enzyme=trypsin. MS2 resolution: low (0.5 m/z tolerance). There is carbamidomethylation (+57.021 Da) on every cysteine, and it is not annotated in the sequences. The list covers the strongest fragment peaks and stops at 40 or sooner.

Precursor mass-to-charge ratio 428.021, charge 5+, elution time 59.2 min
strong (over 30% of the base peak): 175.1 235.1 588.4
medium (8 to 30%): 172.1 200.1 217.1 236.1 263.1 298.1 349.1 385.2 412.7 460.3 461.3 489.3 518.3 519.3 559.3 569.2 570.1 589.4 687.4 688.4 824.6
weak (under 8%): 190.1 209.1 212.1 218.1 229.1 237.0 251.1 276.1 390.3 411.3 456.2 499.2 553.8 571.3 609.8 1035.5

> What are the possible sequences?
DFASCHLAQAPNHVVVSRK (prob. 98%)

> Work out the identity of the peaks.
y3+ 390.3 | y4+ 489.3 | y5+ 588.4 | y6+ 687.4 | y7+ 824.6 | y9+ 1035.5 | y9++ 518.3 | y10++ 553.8 | b2+ 263.1 | a2+ 235.1 | y5+ iso1 589.4 | y6+ iso1 688.4

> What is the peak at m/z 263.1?
m/z 263.1 is identified as b2+, representing the first 2 residues (DF), charge 1+.

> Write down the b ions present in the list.
b2.